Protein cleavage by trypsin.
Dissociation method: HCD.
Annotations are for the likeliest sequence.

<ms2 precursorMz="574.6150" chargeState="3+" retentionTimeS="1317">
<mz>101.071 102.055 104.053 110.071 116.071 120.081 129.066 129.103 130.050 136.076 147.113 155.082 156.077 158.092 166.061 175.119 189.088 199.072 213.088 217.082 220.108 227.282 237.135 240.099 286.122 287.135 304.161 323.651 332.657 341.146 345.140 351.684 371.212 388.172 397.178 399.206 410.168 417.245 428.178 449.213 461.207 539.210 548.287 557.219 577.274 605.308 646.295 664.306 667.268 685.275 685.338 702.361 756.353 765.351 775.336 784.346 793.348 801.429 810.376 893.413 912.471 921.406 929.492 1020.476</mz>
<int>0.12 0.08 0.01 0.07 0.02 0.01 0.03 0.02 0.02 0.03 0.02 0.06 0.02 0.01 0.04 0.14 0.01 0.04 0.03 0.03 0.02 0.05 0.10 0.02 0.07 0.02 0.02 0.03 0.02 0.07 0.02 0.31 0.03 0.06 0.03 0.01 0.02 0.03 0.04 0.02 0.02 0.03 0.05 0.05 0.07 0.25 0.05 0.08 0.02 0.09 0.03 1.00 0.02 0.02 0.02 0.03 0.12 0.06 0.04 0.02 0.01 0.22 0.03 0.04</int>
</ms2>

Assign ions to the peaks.
175.119 y1 +R, 304.161 y2 +E, 417.245 y3 +I, 548.287 y4 +M, 605.308 y5 +G, 702.361 y6 +P, 351.684 y6^2, 801.429 y7 +V, 929.492 y8 +Q, 237.135 b2 +VH, 449.213 b4 +PD, 577.274 b5 +Q, 664.306 b6 +S, 332.657 b6^2, 793.348 b7 +E, 397.178 b7^2, 921.406 b8 +Q, 461.207 b8^2, 1020.476 b9 +V, 158.092 y1-NH3, 287.135 y2-NH3, 685.338 y6-NH3, 912.471 y8-NH3, 646.295 b6-H2O, 323.651 b6-H2O^2, 775.336 b7-H2O, 388.172 b7-H2O^2, 765.351 b14-H2O^2, 893.413 a8, 155.082 internal-PG, 189.088 internal-SE-CO, 199.072 internal-SE-H2O, 213.088 internal-PD, 217.082 internal-SE, 286.122 internal-PGM, 341.146 internal-PDQ, 345.140 internal-QSE, 399.206 internal-PGMI, 428.178 internal-PDQS, 557.219 internal-PDQSE, 685.275 internal-PDQSEQ, 101.071 Imm-Q, 102.055 Imm-E, 104.053 Imm-M, 110.071 Imm-H

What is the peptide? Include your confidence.
VHPDQSEQVPGMIER
Confidence: confident, 99%
Runners-up: nothing close

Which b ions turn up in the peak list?
b2, b4, b5, b6, b7, b8 and b9.

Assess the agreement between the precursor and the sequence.
m/z calculated: 574.6140. Resulting error: +1.7 ppm.

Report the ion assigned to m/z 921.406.
The ion observed at m/z 921.406 is b8. It represents the first 8 residues (VHPDQSEQ), charge 1+.

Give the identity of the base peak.
The ion y6 gives the peak at m/z 702.361; it corresponds to the last 6 residues (PGMIER), charge 1+.